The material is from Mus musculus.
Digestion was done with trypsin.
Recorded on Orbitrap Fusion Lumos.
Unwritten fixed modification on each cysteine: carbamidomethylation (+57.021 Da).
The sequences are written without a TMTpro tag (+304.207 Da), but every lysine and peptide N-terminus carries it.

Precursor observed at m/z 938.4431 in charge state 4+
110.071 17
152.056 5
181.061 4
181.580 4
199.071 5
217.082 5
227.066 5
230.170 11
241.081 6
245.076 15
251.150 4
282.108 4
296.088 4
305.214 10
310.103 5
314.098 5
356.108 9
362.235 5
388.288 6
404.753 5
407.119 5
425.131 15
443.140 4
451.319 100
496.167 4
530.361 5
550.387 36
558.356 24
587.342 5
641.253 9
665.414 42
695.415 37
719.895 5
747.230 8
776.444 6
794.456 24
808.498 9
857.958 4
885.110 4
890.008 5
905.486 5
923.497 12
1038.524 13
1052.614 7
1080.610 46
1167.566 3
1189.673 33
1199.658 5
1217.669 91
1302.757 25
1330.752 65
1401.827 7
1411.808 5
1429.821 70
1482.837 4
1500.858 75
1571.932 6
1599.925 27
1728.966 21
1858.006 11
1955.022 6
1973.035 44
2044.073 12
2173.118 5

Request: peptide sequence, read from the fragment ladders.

With a charge of 4+, the precursor at m/z 938.4431 amounts to 3749.743 Da as a neutral molecule.

y ladder (C-terminus first), start = water + proton (19.018):
y1 451.319: +432.301 = K(+304.21)
y2 550.387: +99.068 = V
y3 665.414: +115.027 = D
y4 794.456: +129.042 = E
y5 923.497: +129.041 = E
y6 1038.524: +115.027 = D
y7 1167.566: +129.042 = E
Difference between MH+ and the last y ion: 2583.18 = an unresolved gap

b ladder from the N-terminus, baseline proton = 1.007:
b1 362.235: +361.228 = G with the terminal +304.21
b3 558.356: +196.121 = possibly P + V (order not shown)
b4 695.415: +137.059 = H
b5 808.498: +113.083 = L/I
b? 1080.610: +272.112 = an unresolved gap
b? 1217.669: +137.059 = H
b? 1330.752: +113.083 = L/I
b? 1429.821: +99.069 = V
b? 1500.858: +71.037 = A
b? 1599.925: +99.067 = V
b? 1728.966: +129.041 = E
b? 1858.006: +129.040 = E
b? 1973.035: +115.029 = D
b? 2044.073: +71.038 = A
b? 2173.118: +129.045 = E

The complement of y 1167.566 lies 411.07 from b 2173.118: an unresolved gap

That gives G[gap 196.121]HL[gap 272.112]HLVAVEEDAE[gap 411.07]EDEEDVK; these steps do not settle the rest. Read L as L or I.

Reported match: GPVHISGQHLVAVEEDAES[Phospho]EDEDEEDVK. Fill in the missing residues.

PV weighs 196.121, for the gap of 196.121.
SGQ weighs 272.112, for the gap of 272.112.
S[Phospho]ED weighs 411.068, for the gap of 411.07.
Its calculated mass is 3749.744 Da, and the precursor gives 3749.743.

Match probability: 99%
Matched peaks: 451.32 -> y(1), 1217.67 -> b(9), 1500.86 -> b(12), 1429.82 -> b(11), 1330.75 -> b(10), 1080.61 -> b(8), 1973.04 -> b(16), 665.41 -> y(3), 695.42 -> b(4), 550.39 -> y(2), 1189.67 -> a(9), 1599.93 -> b(13), 1302.76 -> a(10), 794.46 -> y(4), 558.36 -> b(3), 1728.97 -> b(14), 110.07 -> imm. H, 245.08 -> internal ED, 1038.52 -> y(6), 2044.07 -> b(17), 923.50 -> y(5), 1858.01 -> b(15), 305.21 -> tag ion, 808.50 -> b(5), 1401.83 -> a(11), 1052.61 -> a(8), 776.44 -> y(4)-H2O, 1955.02 -> b(16)-H2O, 1571.93 -> a(13), 1199.66 -> b(9)-H2O, 227.07 -> internal ED-H2O, 362.24 -> b(1), 530.36 -> a(3), 905.49 -> y(5)-H2O, 2173.12 -> b(18), 217.08 -> internal ED-CO, 404.75 -> b(5)²⁺, 1411.81 -> b(11)-H2O, 1482.84 -> b(12)-H2O, 251.15 -> internal HI, 1167.57 -> y(7)